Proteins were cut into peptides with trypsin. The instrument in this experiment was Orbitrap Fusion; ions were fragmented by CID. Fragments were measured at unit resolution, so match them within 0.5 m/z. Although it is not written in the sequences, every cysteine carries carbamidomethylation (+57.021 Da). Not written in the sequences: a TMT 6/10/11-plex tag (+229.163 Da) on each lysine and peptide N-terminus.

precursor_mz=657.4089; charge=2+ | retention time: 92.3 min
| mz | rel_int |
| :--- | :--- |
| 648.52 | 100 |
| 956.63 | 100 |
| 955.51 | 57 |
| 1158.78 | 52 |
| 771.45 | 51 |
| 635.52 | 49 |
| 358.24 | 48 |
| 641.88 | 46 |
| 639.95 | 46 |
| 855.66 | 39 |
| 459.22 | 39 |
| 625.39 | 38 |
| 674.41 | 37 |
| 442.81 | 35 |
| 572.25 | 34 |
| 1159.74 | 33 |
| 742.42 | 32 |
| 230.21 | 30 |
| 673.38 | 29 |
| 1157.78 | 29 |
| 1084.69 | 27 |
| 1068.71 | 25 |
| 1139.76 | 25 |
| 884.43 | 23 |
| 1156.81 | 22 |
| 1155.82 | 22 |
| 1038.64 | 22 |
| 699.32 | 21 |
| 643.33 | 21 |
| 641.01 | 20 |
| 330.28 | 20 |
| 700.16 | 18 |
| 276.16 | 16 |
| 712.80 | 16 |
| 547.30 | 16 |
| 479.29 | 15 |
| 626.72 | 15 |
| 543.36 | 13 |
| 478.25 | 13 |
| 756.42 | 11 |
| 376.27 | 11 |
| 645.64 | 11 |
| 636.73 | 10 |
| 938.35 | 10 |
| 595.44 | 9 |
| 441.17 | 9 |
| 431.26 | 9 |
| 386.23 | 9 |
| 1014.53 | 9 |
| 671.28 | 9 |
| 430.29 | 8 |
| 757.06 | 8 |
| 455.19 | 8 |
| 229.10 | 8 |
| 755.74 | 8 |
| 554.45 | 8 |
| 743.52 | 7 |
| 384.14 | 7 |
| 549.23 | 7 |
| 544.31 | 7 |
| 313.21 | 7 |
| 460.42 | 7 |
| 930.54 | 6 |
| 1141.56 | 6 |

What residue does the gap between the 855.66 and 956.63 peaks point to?
A gap of 100.97 fits threonine (T), residue mass 101.05.

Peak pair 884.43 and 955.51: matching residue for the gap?
The peaks are 71.08 apart, matching alanine (A) with residue mass 71.04.

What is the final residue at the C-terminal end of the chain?
Residue: arginine (R).

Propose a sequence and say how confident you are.
QTLAQLAIAR
Estimated probability: 0.99

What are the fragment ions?
229.10 is y2-17, 330.28 is a1, 358.24 is b1, 430.29 is y4, 431.26 is a2, 441.17 is b2-18, 459.22 is b2, 460.42 is b2 iso1, 543.36 is y5, 554.45 is b3-18, 572.25 is b3, 625.39 is b4-18, 643.33 is b4, 648.52 is p-18(2+), 671.28 is y6, 742.42 is y7, 771.45 is b5, 855.66 is y8, 884.43 is b6, 955.51 is b7, 956.63 is y9, 1068.71 is b8, 1139.76 is b9

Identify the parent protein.
Adenosylhomocysteinase (PAPYR_7721, A0ABQ8UEP3), residues 400 to 409.

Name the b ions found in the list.
b1, b2, b3, b4, b5, b6, b7, b8 and b9.

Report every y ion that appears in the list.
y4, y5, y6, y7, y8 and y9.

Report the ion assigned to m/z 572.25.
The peak at m/z 572.25 belongs to b3, i.e. the first 3 residues (QTL), charge 1+.